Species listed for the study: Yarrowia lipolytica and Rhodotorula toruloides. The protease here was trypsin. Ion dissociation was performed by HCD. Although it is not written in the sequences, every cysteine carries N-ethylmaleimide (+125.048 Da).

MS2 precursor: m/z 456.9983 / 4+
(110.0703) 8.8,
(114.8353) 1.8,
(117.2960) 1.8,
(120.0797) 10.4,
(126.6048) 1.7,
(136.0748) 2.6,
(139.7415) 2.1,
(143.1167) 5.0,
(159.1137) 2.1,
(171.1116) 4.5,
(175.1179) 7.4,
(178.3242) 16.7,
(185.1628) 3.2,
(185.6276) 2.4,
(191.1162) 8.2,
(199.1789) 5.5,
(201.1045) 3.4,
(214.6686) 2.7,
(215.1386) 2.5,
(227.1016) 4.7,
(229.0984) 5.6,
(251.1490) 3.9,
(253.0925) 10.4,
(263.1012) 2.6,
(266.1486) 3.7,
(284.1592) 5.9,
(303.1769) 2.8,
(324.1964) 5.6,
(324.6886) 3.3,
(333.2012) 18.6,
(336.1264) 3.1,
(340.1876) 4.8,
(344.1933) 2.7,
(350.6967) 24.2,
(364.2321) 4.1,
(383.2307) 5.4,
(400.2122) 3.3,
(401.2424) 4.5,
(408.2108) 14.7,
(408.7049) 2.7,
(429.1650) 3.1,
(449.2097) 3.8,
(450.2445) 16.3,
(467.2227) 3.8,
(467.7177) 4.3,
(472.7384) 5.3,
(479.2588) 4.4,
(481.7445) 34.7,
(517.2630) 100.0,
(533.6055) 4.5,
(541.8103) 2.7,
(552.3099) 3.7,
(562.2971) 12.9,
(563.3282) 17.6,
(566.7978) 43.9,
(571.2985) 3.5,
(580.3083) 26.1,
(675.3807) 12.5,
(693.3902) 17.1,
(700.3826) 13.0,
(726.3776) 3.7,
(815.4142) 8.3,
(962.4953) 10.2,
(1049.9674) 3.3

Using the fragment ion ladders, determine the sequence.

The precursor at m/z 456.9983 with charge 4+ has a neutral mass of 1823.964 Da.

y ions, from the C-terminus, starting at water plus a proton (19.018):
y1 175.1179: +156.1001 = R
y2 303.1769: +128.0590 = Q
y3 450.2445: +147.0676 = F
y4 563.3282: +113.0837 = L/I
y5 700.3826: +137.0544 = H
y6 815.4142: +115.0316 = D
Mass difference, last y ion to MH+: 1009.56 = a gap (residues unknown)

Reading the b ions from the N-terminus, with a proton (1.007) as the start:
b? 364.2321: +363.2248 = a gap (residues unknown)
b? 479.2588: +115.0267 = D
b? 580.3083: +101.0495 = T
b? 693.3902: +113.0819 = L/I

Across the two ladders, b 693.3902 to the complement of y 815.4142: 317.17 = a gap (residues unknown)

So far the sequence reads {363.2248}DTL{317.17}DHLFQR, with masses in place of the unread parts. Read L as L or I.

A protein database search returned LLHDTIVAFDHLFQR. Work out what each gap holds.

LLH accounts for the 363.2248 gap (calc. 363.227).
VAF accounts for the 317.17 gap (calc. 317.174).
Its calculated mass is 1823.968 Da, and the precursor gives 1823.964.

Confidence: 99%
Fragment ions: 110.0703 imm. H, 120.0797 imm. F, 143.1167 internal VA-CO, 171.1116 internal VA, 175.1179 y1, 199.1789 a2, 215.1386 internal TI, 251.1490 internal LH, 253.0925 internal HD, 263.1012 internal FD, 303.1769 y2, 350.6967 y5++, 364.2321 b3, 408.2108 y6++, 450.2445 y3, 467.2227 internal LHDT, 472.7384 y7-H2O++, 479.2588 b4, 481.7445 y7++, 517.2630 y8++, 533.6055 y13+++, 552.3099 a5, 562.2971 b5-H2O, 563.3282 y4, 566.7978 y9++, 571.2985 y14+++, 580.3083 b5, 675.3807 b6-H2O, 693.3902 b6, 700.3826 y5, 815.4142 y6